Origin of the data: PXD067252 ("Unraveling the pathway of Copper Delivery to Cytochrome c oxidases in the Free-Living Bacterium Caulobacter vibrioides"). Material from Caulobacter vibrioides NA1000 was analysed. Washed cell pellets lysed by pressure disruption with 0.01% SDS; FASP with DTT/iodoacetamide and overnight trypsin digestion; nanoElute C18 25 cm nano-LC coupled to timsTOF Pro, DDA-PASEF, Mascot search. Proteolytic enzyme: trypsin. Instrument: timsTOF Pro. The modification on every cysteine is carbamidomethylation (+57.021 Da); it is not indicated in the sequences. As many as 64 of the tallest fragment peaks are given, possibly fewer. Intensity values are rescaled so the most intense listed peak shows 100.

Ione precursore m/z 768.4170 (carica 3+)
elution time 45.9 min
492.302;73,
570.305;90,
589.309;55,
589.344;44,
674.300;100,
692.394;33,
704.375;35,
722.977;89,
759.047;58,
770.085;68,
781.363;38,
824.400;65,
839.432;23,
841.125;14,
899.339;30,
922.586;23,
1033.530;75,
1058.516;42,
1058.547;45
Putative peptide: KDEPFQILSVLIESDPFLGR - strong, 90%
Modified residues: none; Chemical formula: C106H167N25O32; Calculated monoisotopic mass: 2302.2209 Da; Error: +3.6 ppm; Intensity explained: 32%; Backbone bonds with an ion: 5 of 19; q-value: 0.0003; Measured neutral mass: 2302.229 Da; Residues the ladder does not order: K1-S9, V10-L11, E13-S14, P16-R20
Fragment assignments: 570.305 is b10-H2O++ | 589.344 is y5 | 692.394 is b12++ | 704.375 is y6 | 1033.530 is y9 | 1058.547 is b9